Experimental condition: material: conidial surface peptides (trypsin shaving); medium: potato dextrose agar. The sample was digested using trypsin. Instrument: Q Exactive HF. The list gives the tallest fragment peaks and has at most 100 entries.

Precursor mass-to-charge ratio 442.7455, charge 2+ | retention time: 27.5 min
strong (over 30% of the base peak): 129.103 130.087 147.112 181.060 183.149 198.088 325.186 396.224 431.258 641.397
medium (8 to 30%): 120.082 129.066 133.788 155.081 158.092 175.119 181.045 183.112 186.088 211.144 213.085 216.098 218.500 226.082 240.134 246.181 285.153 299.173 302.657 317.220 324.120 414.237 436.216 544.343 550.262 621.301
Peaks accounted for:
147.112  y1
246.181  y2
317.220  y3
431.258  y4
544.343  y5
641.397  y6
129.103  y1-H2O
130.087  y1-NH3
414.237  y4-NH3
226.082  b2-H2O
324.120  b3-NH3
436.216  b4-H2O
550.262  b5-H2O
621.301  b6-H2O
216.098  a2
285.153  internal NAV
299.173  internal INA
325.186  internal PIN
396.224  internal PINA
Candidate: QDPINAVK
Estimated confidence: high, 99%
Elemental formula: C38H65N11O13
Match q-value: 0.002
Measured neutral mass: 883.476 Da
Order not shown by the fragments: Q1-D2